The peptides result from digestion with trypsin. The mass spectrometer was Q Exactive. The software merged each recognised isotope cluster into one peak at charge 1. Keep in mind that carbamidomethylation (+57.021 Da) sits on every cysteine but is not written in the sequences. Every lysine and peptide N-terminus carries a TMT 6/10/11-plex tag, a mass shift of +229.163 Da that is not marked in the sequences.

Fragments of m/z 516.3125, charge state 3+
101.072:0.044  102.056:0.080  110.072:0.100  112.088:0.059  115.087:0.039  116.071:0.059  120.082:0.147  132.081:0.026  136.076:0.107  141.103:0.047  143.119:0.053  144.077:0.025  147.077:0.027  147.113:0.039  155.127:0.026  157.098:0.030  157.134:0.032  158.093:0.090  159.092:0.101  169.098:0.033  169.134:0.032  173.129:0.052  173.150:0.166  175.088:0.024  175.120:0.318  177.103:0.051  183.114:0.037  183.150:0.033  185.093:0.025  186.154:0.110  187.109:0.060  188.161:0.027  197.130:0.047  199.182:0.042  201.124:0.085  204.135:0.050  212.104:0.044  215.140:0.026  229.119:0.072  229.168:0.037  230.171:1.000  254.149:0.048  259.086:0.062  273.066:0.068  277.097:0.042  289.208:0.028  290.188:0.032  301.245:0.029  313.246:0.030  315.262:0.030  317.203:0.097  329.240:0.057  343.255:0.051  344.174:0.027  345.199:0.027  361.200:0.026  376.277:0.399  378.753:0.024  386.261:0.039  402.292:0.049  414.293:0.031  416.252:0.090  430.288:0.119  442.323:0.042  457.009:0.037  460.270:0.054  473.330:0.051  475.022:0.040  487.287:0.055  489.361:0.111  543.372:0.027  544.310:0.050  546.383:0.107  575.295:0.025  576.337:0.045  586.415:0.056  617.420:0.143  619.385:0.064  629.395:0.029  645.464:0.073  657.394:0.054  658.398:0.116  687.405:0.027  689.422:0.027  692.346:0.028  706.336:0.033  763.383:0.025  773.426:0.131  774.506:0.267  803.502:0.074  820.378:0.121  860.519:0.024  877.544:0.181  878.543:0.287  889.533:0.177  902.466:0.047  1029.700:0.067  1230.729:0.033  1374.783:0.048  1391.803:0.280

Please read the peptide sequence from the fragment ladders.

Precursor: m/z 516.3125; charge: 3+; neutral mass: 1545.916 Da.

y ions: C-terminus first, starting mass water plus a proton (19.018):
y1 175.120: +156.102 = R
y3 645.464: +470.344 = a gap that fits K(+229.16) + L/I (order open)
y4 774.506: +129.042 = E
y5 889.533: +115.027 = D
y 1230.729: +341.196 = residues left unassigned
The whole peptide (MH+) lies 316.19 above the last y ion, matching S with the terminal +229.16

The b series is read from the N-terminus and starts from a proton (1.007):
b1 317.203: +316.196 = S with the terminal +229.16
b2 430.288: +113.085 = L/I
b3 543.372: +113.084 = L/I
b4 658.398: +115.026 = D
b5 773.426: +115.028 = D
b6 902.466: +129.040 = E
Gap between the last b ion and the whole peptide (MH+, less water): 626.45 = residues left unassigned

Combined: SLLDDE[470.344]R. These steps give only the mass of each gap. L = Leu or Ile.

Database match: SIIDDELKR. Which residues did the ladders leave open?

The gap of 470.344 is LK(tmt), calculated 470.342.
Total: 1545.913 Da calculated, 1545.916 Da from the precursor.

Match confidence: confident, 99%
Peak labels:
102.056  Imm-E
112.088  Imm-R-NH3
158.093  y(1)-NH3
175.120  y(1)
230.171  intact tag
289.208  a(1)
317.203  b(1)
378.753  y(4)-H2O(2+)
402.292  a(2)
430.288  b(2)
543.372  b(3)
645.464  y(3)
658.398  b(4)
773.426  b(5)
774.506  y(4)
889.533  y(5)
902.466  b(6)
1230.729  y(8)